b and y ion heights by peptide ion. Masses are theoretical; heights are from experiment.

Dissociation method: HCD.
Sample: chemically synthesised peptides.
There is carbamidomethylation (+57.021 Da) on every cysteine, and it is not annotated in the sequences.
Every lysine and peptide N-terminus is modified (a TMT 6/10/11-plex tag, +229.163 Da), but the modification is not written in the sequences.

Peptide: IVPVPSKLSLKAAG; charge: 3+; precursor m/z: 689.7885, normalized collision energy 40
1. 343.254 [100] b1
2. 442.323 [76] b2
3. 539.375 [4] b3
4. 575.371 [9] y4
5. 590.397 [5] b7++
6. 623.418 [3] y8++
7. 638.444 [13] b4
8. 646.939 [2] b8++
9. 666.934 [2] y9++
10. 688.456 [4] y5
11. 690.455 [33] b9++
12. 715.461 [48] y10++
13. 746.997 [1] b10++
14. 764.995 [3] y11++
15. 775.488 [10] y6
16. 813.521 [26] y12++
17. 863.056 [9] y13++
18. 888.572 [6] y7
19. 1332.861 [1] y9
20. 1429.914 [5] y10
21. 1626.035 [1] y12

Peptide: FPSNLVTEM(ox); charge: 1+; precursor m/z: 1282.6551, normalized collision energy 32
1. 166.053 [2] y1
2. 295.096 [1] y2
3. 377.239 [81] b1
4. 396.144 [3] y3
5. 474.291 [5] b2
6. 495.212 [2] y4
7. 561.323 [13] b3
8. 675.366 [61] b4
9. 788.450 [100] b5
10. 887.519 [93] b6
11. 906.424 [10] y8
12. 988.567 [35] b7
13. 1117.609 [40] b8

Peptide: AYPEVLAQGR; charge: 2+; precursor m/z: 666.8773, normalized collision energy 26
1. 301.207 [67] b1
2. 464.271 [100] b2
3. 869.484 [100] y8
4. 1032.547 [33] y9

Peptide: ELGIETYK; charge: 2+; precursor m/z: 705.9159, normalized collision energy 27
1. 359.213 [100] b1
2. 376.276 [50] y1
3. 472.297 [58] b2
4. 529.318 [38] b3
5. 539.339 [27] y2
6. 640.387 [59] y3
7. 642.402 [46] b4
8. 769.429 [47] y4
9. 771.445 [41] b5
10. 872.493 [17] b6
11. 882.513 [10] y5
12. 939.535 [39] y6
13. 1035.556 [7] b7
14. 1052.619 [30] y7

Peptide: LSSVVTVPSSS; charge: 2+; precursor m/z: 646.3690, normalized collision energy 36
1. 106.050 [2] y1
2. 193.082 [13] y2
3. 280.114 [12] y3
4. 343.254 [12] b1
5. 377.167 [100] y4
6. 430.286 [7] b2
7. 476.235 [3] y5
8. 517.318 [21] b3
9. 616.387 [63] b4
10. 715.455 [49] b5
11. 816.503 [77] b6
12. 915.571 [17] b7

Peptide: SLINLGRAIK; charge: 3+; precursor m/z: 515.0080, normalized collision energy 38
1. 317.202 [12] b1
2. 376.276 [75] y1
3. 430.286 [38] b2
4. 489.360 [38] y2
5. 492.314 [50] b7++
6. 543.370 [38] b3
7. 557.369 [12] y8++
8. 560.397 [62] y3
9. 613.911 [25] y9++
10. 657.413 [100] b4

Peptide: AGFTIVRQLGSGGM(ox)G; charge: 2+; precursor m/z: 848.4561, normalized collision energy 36
1. 223.075 [17] y2
2. 280.096 [8] y3
3. 301.207 [86] b1
4. 337.118 [6] y4
5. 358.229 [46] b2
6. 424.150 [4] y5
7. 481.171 [5] y6
8. 487.803 [48] b7++
9. 505.297 [42] b3
10. 551.832 [24] b8++
11. 594.255 [4] y7
12. 606.345 [65] b4
13. 608.374 [17] b9++
14. 636.885 [18] b10++
15. 680.401 [19] b11++
16. 708.912 [14] b12++
17. 719.429 [100] b5
18. 737.422 [49] b13++
19. 810.940 [11] b14++
20. 818.497 [69] b6
21. 878.415 [3] y9
22. 974.598 [13] b7
23. 1102.657 [4] b8
24. 1191.615 [6] y12
25. 1215.741 [6] b9
26. 1272.763 [4] b10
27. 1395.705 [7] y14

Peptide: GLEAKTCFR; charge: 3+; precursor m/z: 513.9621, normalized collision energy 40
1. 175.119 [100] y1
2. 287.192 [27] b1
3. 322.187 [15] y2
4. 400.276 [40] b2
5. 470.765 [5] y5++
6. 479.310 [85] b5++
7. 482.218 [13] y3
8. 506.284 [37] y6++
9. 529.318 [74] b3
10. 529.834 [46] b6++
11. 570.805 [24] y7++
12. 583.266 [19] y4
13. 600.355 [22] b4
14. 609.849 [36] b7++
15. 627.347 [19] y8++
16. 1011.561 [9] y6
17. 1140.603 [5] y7

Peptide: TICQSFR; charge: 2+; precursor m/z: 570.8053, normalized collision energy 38
1. 175.119 [100] y1
2. 322.187 [16] y2
3. 331.218 [44] b1
4. 409.219 [10] y3
5. 444.302 [59] b2
6. 537.278 [13] y4
7. 604.333 [53] b3
8. 697.309 [26] y5
9. 732.391 [45] b4
10. 810.393 [36] y6
11. 819.423 [55] b5
12. 966.492 [22] b6

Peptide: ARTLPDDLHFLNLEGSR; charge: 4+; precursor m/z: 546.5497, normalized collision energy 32
1. 175.119 [5] y1
2. 229.158 [1] b2++
3. 279.682 [1] b3++
4. 319.172 [14] y3
5. 336.224 [1] b4++
6. 416.901 [23] b9+++
7. 442.264 [11] b6++
8. 448.215 [13] y4
9. 465.924 [6] b10+++
10. 499.777 [100] b7++
11. 503.619 [2] b11+++
12. 536.780 [3] y9++
13. 541.633 [5] b12+++
14. 556.319 [63] b8++
15. 561.299 [11] y5
16. 593.322 [1] y10++
17. 624.849 [31] b9++
18. 675.342 [29] y6
19. 698.383 [3] b10++
20. 788.426 [20] y7
21. 811.946 [1] b12++
22. 935.495 [12] y8
23. 998.547 [8] b7
24. 1111.631 [7] b8